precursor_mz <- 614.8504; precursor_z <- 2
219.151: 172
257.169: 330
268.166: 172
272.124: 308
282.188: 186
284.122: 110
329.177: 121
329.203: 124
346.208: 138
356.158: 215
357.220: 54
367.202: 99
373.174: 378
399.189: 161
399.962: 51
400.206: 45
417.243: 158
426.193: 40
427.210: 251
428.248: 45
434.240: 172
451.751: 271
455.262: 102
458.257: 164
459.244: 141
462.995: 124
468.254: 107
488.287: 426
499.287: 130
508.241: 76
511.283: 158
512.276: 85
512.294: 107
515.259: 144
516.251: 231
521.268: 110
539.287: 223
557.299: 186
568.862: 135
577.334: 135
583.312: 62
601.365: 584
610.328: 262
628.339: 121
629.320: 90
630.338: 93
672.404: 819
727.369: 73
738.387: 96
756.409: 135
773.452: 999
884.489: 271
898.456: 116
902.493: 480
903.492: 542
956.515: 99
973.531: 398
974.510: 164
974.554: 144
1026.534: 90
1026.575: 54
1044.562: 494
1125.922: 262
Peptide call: AIAAETALAAQAK
How sure: secure
Mods: none
Elemental formula: C53H93N15O18
Monoisotopic mass: 1227.6823 Da
Precursor error: +3.2 ppm
Protein: Vanillate demethylase oxygenase subunit A vanA (vanA, A0A0H3CAL1)
Position in protein: 346-358
Observed mass: 1227.686 Da
Matched peaks: 346.208 is y3 +QAK, 417.243 is y4 +A, 488.287 is y5 +A, 601.365 is y6 +L, 672.404 is y7 +A, 773.452 is y8 +T, 902.493 is y9 +E, 451.751 is y9^2+, 973.531 is y10 +A, 1044.562 is y11 +A, 557.299 is b6, 628.339 is b7 +A, 329.177 is y3-NH3, 884.489 is y9-H2O, 956.515 is y10-NH3, 539.287 is b6-H2O, 610.328 is b7-H2O, 272.124 is internal-AAE, 373.174 is internal-AAET, 903.492 is y9 isotope

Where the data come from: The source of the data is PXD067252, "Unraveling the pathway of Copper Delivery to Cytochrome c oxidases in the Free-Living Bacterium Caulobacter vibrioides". Material from Caulobacter vibrioides NA1000 was analysed. Experimental condition: strain: NA1000; material: whole cells. The sample was digested using trypsin. For these measurements the instrument was timsTOF Pro.